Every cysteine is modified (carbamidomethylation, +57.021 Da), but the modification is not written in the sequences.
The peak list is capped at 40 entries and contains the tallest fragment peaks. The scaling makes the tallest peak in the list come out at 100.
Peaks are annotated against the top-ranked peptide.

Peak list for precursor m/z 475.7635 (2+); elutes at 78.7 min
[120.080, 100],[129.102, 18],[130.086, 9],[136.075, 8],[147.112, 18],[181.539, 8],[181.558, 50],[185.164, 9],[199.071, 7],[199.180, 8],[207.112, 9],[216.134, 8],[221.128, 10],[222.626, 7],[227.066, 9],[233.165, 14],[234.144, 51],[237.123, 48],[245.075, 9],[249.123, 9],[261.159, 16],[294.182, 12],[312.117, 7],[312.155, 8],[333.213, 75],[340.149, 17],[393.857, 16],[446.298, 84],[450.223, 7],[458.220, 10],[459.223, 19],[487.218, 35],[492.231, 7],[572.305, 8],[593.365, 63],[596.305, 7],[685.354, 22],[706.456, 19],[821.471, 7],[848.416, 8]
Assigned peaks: y1 +K 147.112, y2 +S 234.144, y3 +V 333.213, y4 +I 446.298, y5 +F 593.365, y6 +L 706.456, y7 +D 821.471, b2 +ED 245.075, y1-H2O 129.102, y1-NH3 130.086, y2-H2O 216.134, b2-H2O 227.066, b3-H2O 340.149, b4-H2O 487.218, internal LF-CO 233.165, internal LF 261.159, Imm-F 120.080
Plausible peptides:
* EDLFIVSK 99%
PTMs: none
Formula: C44H71N9O14
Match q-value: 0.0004

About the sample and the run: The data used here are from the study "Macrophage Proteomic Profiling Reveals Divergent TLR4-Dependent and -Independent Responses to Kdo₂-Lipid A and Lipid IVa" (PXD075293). Sample species: Mus musculus. Recorded for this sample: strain: immortalized bone-marrow-derived macrophages (iBMDM); material: cells; genotype: wild type; treatment: Pam3CSK4 priming then transfected Kdo2-lipid A (double stimulation); time: 6 h priming then 24 h transfection. Digested with trypsin. Data were collected with HCD fragmentation on LTQ Orbitrap Elite.